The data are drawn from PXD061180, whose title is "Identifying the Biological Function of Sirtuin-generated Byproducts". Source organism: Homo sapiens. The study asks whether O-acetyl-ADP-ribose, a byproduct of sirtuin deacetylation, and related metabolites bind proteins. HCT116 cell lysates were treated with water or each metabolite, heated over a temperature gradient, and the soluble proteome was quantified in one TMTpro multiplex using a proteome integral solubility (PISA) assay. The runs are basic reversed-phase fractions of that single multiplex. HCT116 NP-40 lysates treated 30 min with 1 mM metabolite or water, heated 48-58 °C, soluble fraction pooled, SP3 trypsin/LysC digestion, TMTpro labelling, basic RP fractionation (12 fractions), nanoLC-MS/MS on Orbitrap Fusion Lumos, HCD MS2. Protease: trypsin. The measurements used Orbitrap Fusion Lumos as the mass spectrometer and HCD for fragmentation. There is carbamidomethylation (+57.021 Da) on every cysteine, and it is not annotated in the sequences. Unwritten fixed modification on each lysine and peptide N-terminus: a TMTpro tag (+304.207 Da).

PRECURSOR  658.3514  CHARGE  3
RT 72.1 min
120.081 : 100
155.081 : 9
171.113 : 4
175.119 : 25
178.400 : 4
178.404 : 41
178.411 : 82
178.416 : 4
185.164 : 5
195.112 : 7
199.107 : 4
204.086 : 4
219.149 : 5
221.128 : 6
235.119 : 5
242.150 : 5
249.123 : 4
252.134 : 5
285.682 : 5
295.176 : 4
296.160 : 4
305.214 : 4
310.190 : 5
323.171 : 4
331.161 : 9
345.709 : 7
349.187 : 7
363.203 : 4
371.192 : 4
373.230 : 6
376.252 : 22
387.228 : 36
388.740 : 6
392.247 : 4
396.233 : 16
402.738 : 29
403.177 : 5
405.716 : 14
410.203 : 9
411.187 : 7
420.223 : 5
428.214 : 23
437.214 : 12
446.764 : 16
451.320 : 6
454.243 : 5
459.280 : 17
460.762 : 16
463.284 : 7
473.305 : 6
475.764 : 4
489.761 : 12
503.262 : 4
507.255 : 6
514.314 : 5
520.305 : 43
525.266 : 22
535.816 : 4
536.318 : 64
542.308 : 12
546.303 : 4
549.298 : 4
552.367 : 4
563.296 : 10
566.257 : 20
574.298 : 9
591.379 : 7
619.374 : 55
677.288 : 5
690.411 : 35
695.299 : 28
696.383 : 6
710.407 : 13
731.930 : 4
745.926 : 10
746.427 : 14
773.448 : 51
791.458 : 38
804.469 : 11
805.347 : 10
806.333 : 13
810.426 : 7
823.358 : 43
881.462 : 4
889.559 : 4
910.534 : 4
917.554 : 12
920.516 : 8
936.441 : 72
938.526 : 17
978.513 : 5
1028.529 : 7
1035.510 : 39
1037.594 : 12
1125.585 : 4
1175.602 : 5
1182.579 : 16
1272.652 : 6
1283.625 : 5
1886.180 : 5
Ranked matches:
1. SAGVATFVLQEEFDR | highly likely
2. SAGVATFVIQEEFDR | less likely
PTMs: only the fixed ones
Chemical formula: C82[13C]7H138N20[15N]2O28
Calculated mass: 1972.0226 Da
Precursor mass error: +4.9 ppm
Matched intensity: 48%
Matched peaks (top candidate): 175.12 -> y1+ +R | 437.21 -> y3+ +FD | 566.26 -> y4+ +E | 695.30 -> y5+ +E | 823.36 -> y6+ +Q | 936.44 -> y7+ +L | 1035.51 -> y8+ +V | 1182.58 -> y9+ +F | 1283.63 -> y10+ +T | 392.25 -> b1+ +S | 463.28 -> b2+ +A | 520.31 -> b3+ +G | 619.37 -> b4+ +V | 690.41 -> b5+ +A | 791.46 -> b6+ +T | 938.53 -> b7+ +F | 1037.59 -> b8+ +V | 677.29 -> y5-H2O+ | 805.35 -> y6-H2O+ | 806.33 -> y6-NH3+ | 403.18 -> y6-H2O++ | 773.45 -> b6-H2O+ | 920.52 -> b7-H2O+ | 591.38 -> a4+ | 910.53 -> a7+ | 171.11 -> internal VA | 221.13 -> internal TF-CO | 242.15 -> internal LQ | 249.12 -> internal TF | 371.19 -> internal LQE | 120.08 -> imm(F) | 305.21 -> tag ion